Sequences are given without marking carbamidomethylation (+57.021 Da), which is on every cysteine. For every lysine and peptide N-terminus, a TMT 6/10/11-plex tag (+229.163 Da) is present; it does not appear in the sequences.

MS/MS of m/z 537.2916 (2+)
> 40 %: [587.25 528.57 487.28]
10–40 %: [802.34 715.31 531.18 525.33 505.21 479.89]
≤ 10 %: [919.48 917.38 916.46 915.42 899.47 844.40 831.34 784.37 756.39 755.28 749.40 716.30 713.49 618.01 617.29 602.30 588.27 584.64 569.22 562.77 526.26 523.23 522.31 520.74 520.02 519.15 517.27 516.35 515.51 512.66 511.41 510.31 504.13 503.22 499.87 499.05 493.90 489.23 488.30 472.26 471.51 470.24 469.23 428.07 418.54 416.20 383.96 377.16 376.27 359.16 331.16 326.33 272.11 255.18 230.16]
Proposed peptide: ELDQSPR (0.99)
Mods: only the fixed ones | Error: -2.7 ppm | Intensity explained: 56% | Cleavages seen: 4 of 6 | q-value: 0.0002 | Protein: Na(+)/H(+) exchange regulatory cofactor NHE-RF3 (Pdzk1, Q9JJ40) | Residues: 104-110 | Species: Rattus norvegicus | Neutral mass: 1072.569 Da
Marked peaks: 255.18 [y2-NH3], 272.11 [y2], 331.16 [a1], 469.23 [y4-H2O], 472.26 [b2], 487.28 [y4], 488.30 [y4 iso1], 528.57 [precursor-H2O²⁺], 569.22 [b3-H2O], 587.25 [b3], 588.27 [b3 iso1], 602.30 [y5], 715.31 [y6 or b4], 784.37 [b5-H2O], 802.34 [b5], 899.47 [b6]

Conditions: The biological material was derived from Rattus norvegicus. Sample conditions: strain: Han Wistar (RjHan:WI); time: 12 weeks on diet; diet: CDAA and CSAA animals mixed in one TMT plex. The protein sample was treated with trypsin for digestion. Which instrument and fragmentation? Orbitrap Fusion Lumos and CID. Fragment masses are of low resolution, good to about 0.5 m/z.